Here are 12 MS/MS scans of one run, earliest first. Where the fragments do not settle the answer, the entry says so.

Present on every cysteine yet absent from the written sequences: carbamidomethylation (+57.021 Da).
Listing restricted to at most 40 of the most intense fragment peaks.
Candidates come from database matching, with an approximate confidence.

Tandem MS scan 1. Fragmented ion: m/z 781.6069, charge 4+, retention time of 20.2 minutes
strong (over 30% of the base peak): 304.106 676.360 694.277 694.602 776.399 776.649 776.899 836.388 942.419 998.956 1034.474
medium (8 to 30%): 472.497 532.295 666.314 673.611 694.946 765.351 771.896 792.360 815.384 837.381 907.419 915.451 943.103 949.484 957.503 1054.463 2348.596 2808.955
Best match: MGTLQHSSSSERPGQGENLAM(ox)ACGSGGLSAK picked at isotope +2 (weak, 60%)
Neutral mass: 3122.398 Da (M+2 peak)
Fragment ions: 942.419 b18++, 676.360 y8+, 1034.474 b20++, 836.388 y9+, 998.956 b19++, 907.419 y10+, 1054.463 y11+, 792.360 b15++, 666.314 b19+++

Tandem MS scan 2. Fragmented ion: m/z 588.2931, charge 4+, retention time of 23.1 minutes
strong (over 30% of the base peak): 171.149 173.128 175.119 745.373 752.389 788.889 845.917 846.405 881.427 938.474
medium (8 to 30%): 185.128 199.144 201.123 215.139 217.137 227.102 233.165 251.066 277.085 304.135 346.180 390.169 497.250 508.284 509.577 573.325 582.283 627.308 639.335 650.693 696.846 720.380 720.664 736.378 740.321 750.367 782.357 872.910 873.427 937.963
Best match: VVM(ox)EIANSPDFDREQIRGEK picked at isotope +1 (very strong, 99%)
Calculated mass: 2348.1431 Da | Neutral mass: 2349.143 Da (M+1 peak) | Order not fixed by the main ion series: F11-D12, R13-K20
Fragment ions: 745.373 y12++, 881.427 y15++, 171.149 a2+, 788.889 y13++, 845.917 y14++, 497.250 y12+++, 639.335 y10++, 872.910 y15-NH3++, 696.846 y11++, 937.963 y16++, 736.378 y12-H2O++, 277.085 M(ox)E internal, 199.144 b2+, 185.128 IA internal, 346.180 b3+, 508.284 y8++, 390.169 M(ox)EI internal

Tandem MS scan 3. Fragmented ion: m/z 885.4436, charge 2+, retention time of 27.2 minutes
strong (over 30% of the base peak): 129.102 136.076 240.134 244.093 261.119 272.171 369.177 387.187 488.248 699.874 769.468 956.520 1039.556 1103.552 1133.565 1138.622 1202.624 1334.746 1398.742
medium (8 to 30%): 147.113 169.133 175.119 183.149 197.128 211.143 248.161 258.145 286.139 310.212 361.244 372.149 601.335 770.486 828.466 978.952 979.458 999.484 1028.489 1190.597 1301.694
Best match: AGDQPVVMQ(deam)NLKSEPR (moderate, 65%); else AGDQPVVMQN(deam)LKSEPR (very weak, 30%)
The peaks do not settle the modification site.
Neutral mass: 1768.873 Da
Fragment ions (best match): 272.171 y2+, 699.874 y12++, 1398.742 y12+, 1202.624 y10+, 1103.552 y9+, 488.248 y4+, 244.093 b3+, 372.149 b4+, 175.119 y1+, 1301.694 y11+

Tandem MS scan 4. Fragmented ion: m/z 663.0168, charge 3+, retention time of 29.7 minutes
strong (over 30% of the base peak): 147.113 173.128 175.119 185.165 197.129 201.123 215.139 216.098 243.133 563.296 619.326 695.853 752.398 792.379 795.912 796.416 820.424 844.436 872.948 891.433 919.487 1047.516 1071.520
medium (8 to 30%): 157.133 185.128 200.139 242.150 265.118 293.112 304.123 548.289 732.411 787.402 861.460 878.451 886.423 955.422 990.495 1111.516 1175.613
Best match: GALGPSISQKGEEIAQCIK picked at isotope +1 (very strong, 99%)
Calculated mass: 1985.0252 Da | Neutral mass: 1986.029 Da (M+1 peak) | Order not fixed by the main ion series: G1-L3, S8-Q9, Q16-I18
Fragment ions: 872.948 y16++, 1047.516 y9+, 844.436 y15++, 147.113 y1+, 201.123 SI internal, 173.128 SI-CO internal, 619.326 y5+, 695.853 y12++, 796.416 y14++ isotope, 243.133 EI internal, 795.912 y14++, 215.139 EI-CO internal, 752.398 y13++, 216.098 SQ internal, 563.296 b12++, 185.128 AL internal, 990.495 y8+, 242.150 b3+, 732.411 y6+, 157.133 AL-CO internal, 861.460 y7+, 787.402 y14-NH3++, 548.289 y4+, 1175.613 y10+

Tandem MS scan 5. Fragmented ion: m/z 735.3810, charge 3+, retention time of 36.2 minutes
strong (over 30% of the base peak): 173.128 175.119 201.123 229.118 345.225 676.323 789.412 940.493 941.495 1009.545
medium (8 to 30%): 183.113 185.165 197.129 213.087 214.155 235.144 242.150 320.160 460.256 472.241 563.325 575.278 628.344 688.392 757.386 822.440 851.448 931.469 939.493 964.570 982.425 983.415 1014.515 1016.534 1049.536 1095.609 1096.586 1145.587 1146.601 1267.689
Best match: EVLAM(ox)IQEKENLLTDDLGR picked at isotope +1 (very strong, 99%)
Calculated mass: 2202.1202 Da | Neutral mass: 2203.121 Da (M+1 peak) | Order not fixed by the main ion series: E1-V2, A4-M5, I6-K9, N11-L12, L17-G18
Fragment ions: 201.123 a2+, 676.323 y6+, 789.412 y7+, 229.118 b2+, 175.119 y1+, 345.225 y3+, 214.155 IQ-CO internal, 1016.534 y9+, 575.278 y5+, 628.344 y11-H2O++, 931.469 y16++, 757.386 y13-NH3++, 822.440 y14++, 242.150 IQ internal, 1146.601 y10+ isotope, 460.256 y4+, 1145.587 y10+

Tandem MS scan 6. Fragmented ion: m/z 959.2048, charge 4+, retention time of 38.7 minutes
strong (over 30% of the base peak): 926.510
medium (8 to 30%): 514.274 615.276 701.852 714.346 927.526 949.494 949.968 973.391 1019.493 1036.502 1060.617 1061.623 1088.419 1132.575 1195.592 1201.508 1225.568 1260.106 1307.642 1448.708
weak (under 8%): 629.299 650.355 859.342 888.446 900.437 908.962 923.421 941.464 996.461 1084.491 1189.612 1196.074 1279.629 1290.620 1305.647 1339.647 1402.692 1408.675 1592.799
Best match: IRDM(ox)ETGTVLFEIAKPDNIDDEIIDNDDDPNAGR picked at isotope +1 (strong, 90%)
Calculated mass: 3831.7745 Da | Neutral mass: 3832.790 Da (M+1 peak) | Order not fixed by the main ion series: I1-V9, I13-A14, K15-D21, P30-R34
Fragment ions: 514.274 y5+, 1088.419 y10+, 1201.508 y11+, 1260.106 b22++, 1019.493 b9+, 973.391 y9+, 1195.592 b21++, 1132.575 b10+, 1307.642 b23-H2O++, 629.299 y6+, 1279.629 b11+, 1408.675 b12+, 859.342 y8+, 1592.799 b14+

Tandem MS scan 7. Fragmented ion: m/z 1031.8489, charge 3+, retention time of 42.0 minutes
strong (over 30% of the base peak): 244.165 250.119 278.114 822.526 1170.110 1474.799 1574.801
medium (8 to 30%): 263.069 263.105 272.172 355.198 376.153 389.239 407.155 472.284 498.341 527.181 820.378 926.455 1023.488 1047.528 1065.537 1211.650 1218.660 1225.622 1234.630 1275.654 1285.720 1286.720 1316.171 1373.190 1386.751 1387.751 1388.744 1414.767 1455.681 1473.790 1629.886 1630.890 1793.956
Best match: ALYNYEPINEDELRLEEGDEVLVLEK picked at isotope +1 (weak, 60%)
Neutral mass: 3092.525 Da (M+1 peak)
Fragment ions: 1170.110 y20++, 1234.630 y21++, 1316.171 y22++, 389.239 y3+, 1225.622 y21-H2O++, 1373.190 y23++

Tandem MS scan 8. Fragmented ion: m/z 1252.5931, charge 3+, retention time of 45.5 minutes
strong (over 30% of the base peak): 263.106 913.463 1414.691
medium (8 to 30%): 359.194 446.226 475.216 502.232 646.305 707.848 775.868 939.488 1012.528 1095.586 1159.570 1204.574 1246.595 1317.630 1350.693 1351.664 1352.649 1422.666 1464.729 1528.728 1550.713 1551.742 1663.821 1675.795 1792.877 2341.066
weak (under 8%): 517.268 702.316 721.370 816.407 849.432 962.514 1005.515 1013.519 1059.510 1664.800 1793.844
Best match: MVLDENPKNYFAQIEQSAFNPASM(ox)VPGIEASPDK picked at isotope +2 (weak, 50%); else MVLDENPKNYFAQIEQ(deam)SAFNPASM(ox)VPGIEASPDK picked at isotope +1 (very weak, 30%); else MVLDENPKNYFAQ(deam)IEQSAFNPASM(ox)VPGIEASPDK picked at isotope +1 (very weak, 15%)
The extra dalton could be deamidation or an isotope peak.
Neutral mass: 3754.757 Da (M+2 peak)
Fragment ions (best match): 913.463 y9+, 1414.691 y14+, 359.194 y3+, 1012.528 y10+, 1246.595 y12+, 1528.728 y15+, 646.305 y6+, 707.848 y14++, 1350.693 y14-CH4SO+, 446.226 y4+, 1675.795 y16+, 1663.821 b14+, 1422.666 b12+, 1550.713 b13+, 502.232 PASM(ox)V internal, 775.868 b13++, 1204.574 b10+, 1317.630 y13+, 1159.570 y11+, 1792.877 b15+, 1464.729 y15-CH4SO+, 517.268 y5+, 721.370 PKNYFA internal, 702.316 b6+, 816.407 y8+

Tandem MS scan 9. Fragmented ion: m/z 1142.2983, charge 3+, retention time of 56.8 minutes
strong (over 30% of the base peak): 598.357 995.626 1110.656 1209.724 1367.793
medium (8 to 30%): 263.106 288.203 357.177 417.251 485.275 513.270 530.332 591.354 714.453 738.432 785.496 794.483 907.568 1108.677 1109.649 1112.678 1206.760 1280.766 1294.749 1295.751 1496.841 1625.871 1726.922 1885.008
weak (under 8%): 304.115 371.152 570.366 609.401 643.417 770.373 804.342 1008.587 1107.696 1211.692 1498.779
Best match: LKNEIPVITVVSVM(ox)GTTEESAVDPLAAILELR picked at isotope +1 (very strong, 99%)
Calculated mass: 3422.8582 Da | Neutral mass: 3423.873 Da (M+1 peak) | Order not fixed by the main ion series: L1-E4, P6-V7, T9-V10, S12-M14, G15-T16, P24-L25, L31-R32
Fragment ions: 995.626 y9+, 1110.656 y10+, 1209.724 y11+, 598.357 b5+, 1367.793 y13+, 1280.766 y12+, 1496.841 y14+, 907.568 b8+, 530.332 y4+, 1206.760 b11+, 714.453 y6+, 357.177 NEI internal, 785.496 y7+, 485.275 b4+, 288.203 y2+, 1625.871 y15+, 1726.922 y16+, 1885.008 y18+, 794.483 b7+, 417.251 y3+, 1107.696 b10+, 643.417 y5+, 570.366 a5+, 609.401 PVITVV internal

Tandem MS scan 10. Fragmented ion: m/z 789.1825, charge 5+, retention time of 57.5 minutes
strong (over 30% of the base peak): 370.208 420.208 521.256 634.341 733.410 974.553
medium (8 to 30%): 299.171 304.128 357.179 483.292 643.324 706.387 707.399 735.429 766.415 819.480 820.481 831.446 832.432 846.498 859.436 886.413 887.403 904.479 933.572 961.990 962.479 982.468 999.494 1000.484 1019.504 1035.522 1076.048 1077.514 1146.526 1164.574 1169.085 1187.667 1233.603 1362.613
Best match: ALNALCDQLM(ox)SELQDALDDFETDKNVGAIVITGSEK picked at isotope +2 (moderate, 80%); else ALNALCDQLM(ox)SELQ(deam)DALDDFETDKNVGAIVITGSEK picked at isotope +1 (very weak, 20%)
The extra dalton could be deamidation or an isotope peak.
Neutral mass: 3940.876 Da (M+2 peak)
Fragment ions (best match): 634.341 y6+, 733.410 y7+, 521.256 y5+, 974.553 y10+, 420.208 y4+, 370.208 b4+, 299.171 b3+, 1019.504 y19++, 999.494 b9+, 846.498 y8+, 886.413 b8+, 483.292 b5+, 1076.048 y20++, 1146.526 b10+, 961.990 y18++, 904.479 y17++, 766.415 y15++, 1169.085 y22++, 643.324 b6+, 1362.613 b12+, 357.179 DQL internal, 982.468 b9-NH3+, 1187.667 y12+

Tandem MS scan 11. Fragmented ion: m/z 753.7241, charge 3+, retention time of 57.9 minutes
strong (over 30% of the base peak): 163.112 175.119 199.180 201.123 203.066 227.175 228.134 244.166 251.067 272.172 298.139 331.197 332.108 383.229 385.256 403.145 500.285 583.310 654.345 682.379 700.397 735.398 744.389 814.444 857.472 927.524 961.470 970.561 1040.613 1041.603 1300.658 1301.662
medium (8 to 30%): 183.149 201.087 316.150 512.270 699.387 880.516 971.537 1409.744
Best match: DSLVENIGKPIEDFFTYLR picked at isotope +3 (strong, 85%); else DSLVEN(deam)IGKPIEDFFTYLR picked at isotope +2 (very weak, 5%)
The extra dalton could be deamidation or an isotope peak.
Calculated mass: 2255.1474 Da | Neutral mass: 2258.150 Da (M+3 peak) | Order not fixed by the main ion series: D1-S2, V4-K9, P10-E12, D13-F14, F15-L18
Fragment ions (best match): 1301.662 y10+ isotope, 1300.658 y10+, 203.066 b2+, 298.139 b3-H2O+, 175.119 y1+, 961.470 y7+, 316.150 b3+, 699.387 y5+

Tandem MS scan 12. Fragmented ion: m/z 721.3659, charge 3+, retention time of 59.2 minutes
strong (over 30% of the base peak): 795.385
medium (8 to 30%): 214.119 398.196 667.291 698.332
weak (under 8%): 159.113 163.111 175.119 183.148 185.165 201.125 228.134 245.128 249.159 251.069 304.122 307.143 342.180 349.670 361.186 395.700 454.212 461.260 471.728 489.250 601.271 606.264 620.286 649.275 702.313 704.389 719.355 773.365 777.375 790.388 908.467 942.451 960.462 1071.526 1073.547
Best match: VNFM(ox)NLATALYIPPFFCK (moderate, 75%)
Neutral mass: 2161.076 Da
Fragment ions: 795.385 y6+, 398.196 y6++, 698.332 y5+, 214.119 b2+, 908.467 y7+, 307.143 y2+, 454.212 y3+, 489.250 PPFF internal, 1071.526 y8+, 1073.547 b10-H2O+, 649.275 PPFFC internal, 342.180 PPF internal, 960.462 b9-H2O+, 361.186 b3+, 349.670 y5++, 228.134 NL internal, 245.128 PF internal

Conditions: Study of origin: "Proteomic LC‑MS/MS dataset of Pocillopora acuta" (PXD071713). Origin (species): Pocillopora acuta. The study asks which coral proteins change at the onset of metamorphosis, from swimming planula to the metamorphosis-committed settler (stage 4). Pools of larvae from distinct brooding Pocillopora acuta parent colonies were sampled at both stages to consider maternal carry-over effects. Protein cleavage by trypsin. Acquired on Q Exactive HF with HCD.